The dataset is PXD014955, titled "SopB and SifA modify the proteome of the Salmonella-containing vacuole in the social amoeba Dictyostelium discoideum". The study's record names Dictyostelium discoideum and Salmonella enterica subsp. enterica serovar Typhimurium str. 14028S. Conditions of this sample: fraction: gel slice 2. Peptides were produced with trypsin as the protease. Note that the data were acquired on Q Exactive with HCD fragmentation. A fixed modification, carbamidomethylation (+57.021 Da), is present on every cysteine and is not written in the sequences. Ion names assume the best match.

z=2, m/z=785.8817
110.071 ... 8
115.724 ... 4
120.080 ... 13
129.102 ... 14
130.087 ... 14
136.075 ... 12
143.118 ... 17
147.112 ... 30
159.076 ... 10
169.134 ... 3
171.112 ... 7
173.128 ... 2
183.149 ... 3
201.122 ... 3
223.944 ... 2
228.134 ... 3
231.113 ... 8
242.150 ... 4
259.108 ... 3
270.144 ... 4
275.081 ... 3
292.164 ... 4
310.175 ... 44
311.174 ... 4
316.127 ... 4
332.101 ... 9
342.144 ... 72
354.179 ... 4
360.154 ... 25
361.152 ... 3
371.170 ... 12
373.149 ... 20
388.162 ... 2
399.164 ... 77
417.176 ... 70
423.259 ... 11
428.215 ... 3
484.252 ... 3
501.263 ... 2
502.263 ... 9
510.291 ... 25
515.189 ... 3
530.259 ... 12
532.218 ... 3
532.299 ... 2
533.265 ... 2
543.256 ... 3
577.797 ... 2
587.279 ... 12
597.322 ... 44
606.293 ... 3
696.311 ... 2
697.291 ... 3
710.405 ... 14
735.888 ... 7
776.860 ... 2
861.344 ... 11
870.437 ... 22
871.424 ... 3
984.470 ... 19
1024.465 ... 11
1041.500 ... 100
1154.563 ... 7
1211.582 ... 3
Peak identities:
- y1+ +K, 147.112
- y2+ +Y, 310.175
- y3+ +I, 423.259
- y4+ +S, 510.291
- y5+ +S, 597.322
- y6+ +I, 710.405
- y7+ +C, 870.437
- y8+ +N, 984.470
- y9+ +G, 1041.500
- y10++ +L, 577.797
- b2+ +(pyro)-QF, 259.108
- b3+ +T, 360.154
- b4+ +G, 417.176
- b5+ +L, 530.259
- b6+ +G, 587.279
- y1-H2O+, 129.102
- y1-NH3+, 130.087
- y2-H2O+, 292.164
- y9-NH3+, 1024.465
- b3-H2O+, 342.144
- b4-H2O+, 399.164
- a2+, 231.113
- a5+, 502.263
- int. GL-CO, 143.118
- int. TG, 159.076
- int. GL, 171.112
- int. IS-CO, 173.128
- int. IS, 201.122
- int. GLG, 228.134
- int. NC, 275.081
- int. GNC, 332.101
- int. CIS, 361.152
- int. NCI, 388.162
- F immonium, 120.080
- Y immonium, 136.075
ID: (pyro)-QFTGLGNCISSIYK [99%]
Formula: C70H107N17O22S; Monoisotopic mass: 1569.7497 Da; Error: -0.6 ppm; Matched intensity: 84%; Backbone bonds with an ion: 12 of 13; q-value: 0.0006; Protein: Mitochondrial substrate carrier family protein ancA (ancA, O97470); Organism: Dictyostelium discoideum; Precursor neutral mass: 1569.749 Da; Residues whose order the peaks leave open: Q1-F2